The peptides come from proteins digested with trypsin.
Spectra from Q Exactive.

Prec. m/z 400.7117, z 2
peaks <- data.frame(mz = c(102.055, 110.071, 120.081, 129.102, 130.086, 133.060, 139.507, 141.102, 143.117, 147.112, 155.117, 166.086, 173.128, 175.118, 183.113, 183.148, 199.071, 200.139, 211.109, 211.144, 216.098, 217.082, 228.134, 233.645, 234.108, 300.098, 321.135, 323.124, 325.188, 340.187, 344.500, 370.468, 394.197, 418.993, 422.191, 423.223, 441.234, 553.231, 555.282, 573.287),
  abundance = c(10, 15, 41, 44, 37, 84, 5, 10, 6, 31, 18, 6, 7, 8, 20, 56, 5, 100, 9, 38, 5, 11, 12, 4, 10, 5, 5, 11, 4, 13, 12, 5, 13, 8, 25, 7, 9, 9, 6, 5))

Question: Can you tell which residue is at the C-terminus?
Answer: The residue is asparagine (N).

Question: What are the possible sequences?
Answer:
- NLPIETN | 90%

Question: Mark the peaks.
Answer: 133.060 (y1 +N), 234.108 (y2 +T), 573.287 (y5 +PIE), 228.134 (b2 +NL), 325.188 (b3 +P), 216.098 (y2-H2O), 217.082 (y2-NH3), 555.282 (y5-H2O), 211.109 (b2-NH3), 200.139 (a2), 340.187 (int PIE), 441.234 (int PIET), 102.055 (imm. E)